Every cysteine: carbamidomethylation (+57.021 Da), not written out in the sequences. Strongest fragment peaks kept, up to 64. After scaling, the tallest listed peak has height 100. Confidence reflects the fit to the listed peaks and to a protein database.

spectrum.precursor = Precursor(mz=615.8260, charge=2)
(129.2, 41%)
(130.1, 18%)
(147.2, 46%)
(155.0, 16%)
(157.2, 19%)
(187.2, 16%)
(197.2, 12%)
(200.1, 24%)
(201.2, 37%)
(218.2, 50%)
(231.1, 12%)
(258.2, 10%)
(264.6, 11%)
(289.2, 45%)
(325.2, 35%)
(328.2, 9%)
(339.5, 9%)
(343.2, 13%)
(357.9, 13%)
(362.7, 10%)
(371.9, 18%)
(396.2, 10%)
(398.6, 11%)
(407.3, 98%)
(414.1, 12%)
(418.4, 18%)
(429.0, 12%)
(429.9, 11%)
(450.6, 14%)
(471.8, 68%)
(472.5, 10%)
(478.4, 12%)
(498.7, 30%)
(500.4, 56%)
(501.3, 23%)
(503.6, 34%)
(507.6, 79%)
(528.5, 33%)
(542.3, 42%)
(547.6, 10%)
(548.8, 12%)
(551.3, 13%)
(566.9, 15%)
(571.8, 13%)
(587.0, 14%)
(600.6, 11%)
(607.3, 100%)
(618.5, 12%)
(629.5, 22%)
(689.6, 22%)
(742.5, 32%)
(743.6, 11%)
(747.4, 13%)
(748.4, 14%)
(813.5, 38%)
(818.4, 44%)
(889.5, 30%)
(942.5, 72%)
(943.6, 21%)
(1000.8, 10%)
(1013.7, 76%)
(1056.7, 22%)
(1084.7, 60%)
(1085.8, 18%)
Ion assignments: 147.2 y1; 218.2 y2; 289.2 y3; 418.4 y4; 689.6 y7; 542.3 b5; 629.5 b6; 742.5 b7; 813.5 b8; 407.3 b8++; 942.5 b9; 471.8 b9++; 1013.7 b10; 507.6 b10++; 1084.7 b11; 339.5 b3-NH3; 129.2 a1; 328.2 a3; 607.3 precursor-H2O++; 743.6 b7 M+1; 943.6 b9 M+1; 1085.8 b11 M+1
Peptide: RQAADSIAEAAK, probability 99%
Formula: C50H87N17O19 | Matched intensity: 56% | Bonds covered: 7 of 11 | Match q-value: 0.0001 | Protein's organism: Methylorubrum extorquens

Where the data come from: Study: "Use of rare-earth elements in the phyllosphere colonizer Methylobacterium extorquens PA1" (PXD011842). The sample derives from Methylorubrum extorquens PA1. The sample: strain: PA1; material: bacterial cells. Enzyme: trypsin. Instrument: Orbitrap Fusion (fragmentation by HCD). Fragment m/z values are accurate only to about 0.5.